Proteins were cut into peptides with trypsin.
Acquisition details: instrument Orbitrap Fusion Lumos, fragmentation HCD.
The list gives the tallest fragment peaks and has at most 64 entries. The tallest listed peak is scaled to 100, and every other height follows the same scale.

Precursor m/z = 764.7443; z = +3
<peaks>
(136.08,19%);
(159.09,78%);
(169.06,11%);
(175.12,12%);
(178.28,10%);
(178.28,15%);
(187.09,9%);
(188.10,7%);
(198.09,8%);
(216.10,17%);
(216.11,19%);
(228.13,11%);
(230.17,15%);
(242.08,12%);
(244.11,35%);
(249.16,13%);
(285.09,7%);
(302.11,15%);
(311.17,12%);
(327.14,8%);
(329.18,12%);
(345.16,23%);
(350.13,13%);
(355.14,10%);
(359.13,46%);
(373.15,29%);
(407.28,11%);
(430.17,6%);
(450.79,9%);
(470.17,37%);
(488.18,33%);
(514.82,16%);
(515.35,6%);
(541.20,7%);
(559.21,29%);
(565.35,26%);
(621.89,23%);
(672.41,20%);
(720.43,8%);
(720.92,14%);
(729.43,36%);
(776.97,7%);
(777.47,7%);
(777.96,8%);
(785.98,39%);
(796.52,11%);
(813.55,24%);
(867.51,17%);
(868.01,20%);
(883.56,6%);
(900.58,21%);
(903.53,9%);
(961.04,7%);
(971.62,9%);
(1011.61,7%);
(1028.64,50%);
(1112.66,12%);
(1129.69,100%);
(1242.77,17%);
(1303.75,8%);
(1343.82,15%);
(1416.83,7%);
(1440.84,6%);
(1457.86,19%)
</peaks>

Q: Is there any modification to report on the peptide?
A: Yes, the peptide has acetylation on the N-terminus and a TMT 6/10/11-plex tag on K18.

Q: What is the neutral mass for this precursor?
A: It is 2291.211 Da, since (m/z − 1.00728) × 3 gives that value.

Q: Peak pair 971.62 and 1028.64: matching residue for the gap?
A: It works out to 57.02, which fits glycine (G) (residue mass 57.02).

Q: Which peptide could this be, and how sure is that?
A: [Acetyl]-SGWDAYINTITGASPAIK[TMT6plex]R
Confidence: 99%

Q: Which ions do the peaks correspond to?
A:
  1129.69 y9
  159.09 immonium W
  1028.64 y8
  359.13 GWD internal
  785.98 y13++
  470.17 b4-H2O
  729.43 y12++
  244.11 GW internal
  488.18 b4
  373.15 b3
  559.21 b5
  565.35 y9++
  813.55 y5
  345.16 a3
  621.89 y10++
  900.58 y6
  672.41 y11++
  868.01 y14++ isotope
  1457.86 y12
  136.08 immonium Y
  216.11 GW-CO internal
  1242.77 y10
  216.10 NT internal
  867.51 y14++
  514.82 y8++
  230.17 whole tag
  1343.82 y11
  302.11 WD internal
  720.92 y12-NH3++
  350.13 DAY internal
  329.18 INT internal
  311.17 INT-H2O internal
  175.12 y1
  1112.66 y9-NH3
  169.06 b2-H2O
  228.13 IN internal
  796.52 y5-NH3
  407.28 y5++
  355.14 b3-H2O
  450.79 y6++
  971.62 y7
  720.43 y12-H2O++
  777.96 y13-NH3++ isotope
  198.09 NT-H2O internal
  541.20 b5-H2O
  188.10 NT-CO internal
  777.47 y13-NH3++
  1011.61 y8-NH3
  776.97 y13-H2O++
  430.17 GWDA internal
  883.56 y6-NH3
  515.35 y2-NH3
  1440.84 y12-NH3

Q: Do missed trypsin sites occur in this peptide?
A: After K18; 1 in total.

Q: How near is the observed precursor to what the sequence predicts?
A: With a calculated m/z of 764.7444, the error comes to -0.1 ppm.